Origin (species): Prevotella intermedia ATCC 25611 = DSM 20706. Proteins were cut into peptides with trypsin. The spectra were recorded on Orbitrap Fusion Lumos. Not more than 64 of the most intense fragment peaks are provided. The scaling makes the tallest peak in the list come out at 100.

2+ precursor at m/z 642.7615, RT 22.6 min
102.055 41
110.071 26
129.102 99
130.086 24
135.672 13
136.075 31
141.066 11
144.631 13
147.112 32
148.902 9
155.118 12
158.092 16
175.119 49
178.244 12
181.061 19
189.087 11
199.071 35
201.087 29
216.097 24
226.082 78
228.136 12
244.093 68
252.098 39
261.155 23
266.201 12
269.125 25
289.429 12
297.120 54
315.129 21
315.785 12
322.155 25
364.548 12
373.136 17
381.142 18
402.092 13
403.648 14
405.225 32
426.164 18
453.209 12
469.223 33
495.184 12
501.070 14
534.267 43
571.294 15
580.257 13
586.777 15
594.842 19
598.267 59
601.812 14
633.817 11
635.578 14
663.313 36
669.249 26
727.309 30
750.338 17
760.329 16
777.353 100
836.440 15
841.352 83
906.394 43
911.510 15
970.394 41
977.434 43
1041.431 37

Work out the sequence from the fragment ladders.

The 2+ precursor ion, m/z 642.7615, has neutral mass 1283.508 Da.

y series, reading in from the C-terminus, initial value water plus a proton (19.018):
y1 175.119: +156.101 = R
y2 322.155: +147.036 = M(+15.99)
y3 469.223: +147.068 = F
y4 598.267: +129.044 = E
y5 727.309: +129.042 = E
y6 841.352: +114.043 = N
y7 970.394: +129.042 = E
y8 1041.431: +71.037 = A
MH+ exceeds the last y ion by 243.08, corresponding to a gap consistent with D + Q, or E + N, or G + W

b ladder from the N-terminus, baseline proton = 1.007:
b2 244.093: +243.086 = a gap consistent with D + Q, or E + N, or G + W
b3 315.129: +71.036 = A

Sequence with mass gaps: <gap 243.086>AENEEFM(ox)R.

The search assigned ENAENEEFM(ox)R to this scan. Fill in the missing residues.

- EN: calculated 243.086, observed 243.086
Calculated mass 1283.509 Da; observed 1283.508 Da.

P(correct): 99%
Peak assignments: y6-CH4SO 777.353, y6 841.352, b2-H2O 226.082, b2 244.093, y4 598.267, b3-H2O 297.120, y1 175.119, y4-CH4SO 534.267, y7-CH4SO 906.394, y8-CH4SO 977.434, y7 970.394, a1 102.055, y8 1041.431, y5-CH4SO 663.313, y3 469.223, y3-CH4SO 405.225, y5 727.309, internal AE 201.087, b6-H2O 669.249, y2 322.155, a2 216.097, b3 315.129, b4-H2O 426.164, internal ENE 373.136, y1-NH3 158.092, y4-H2O 580.257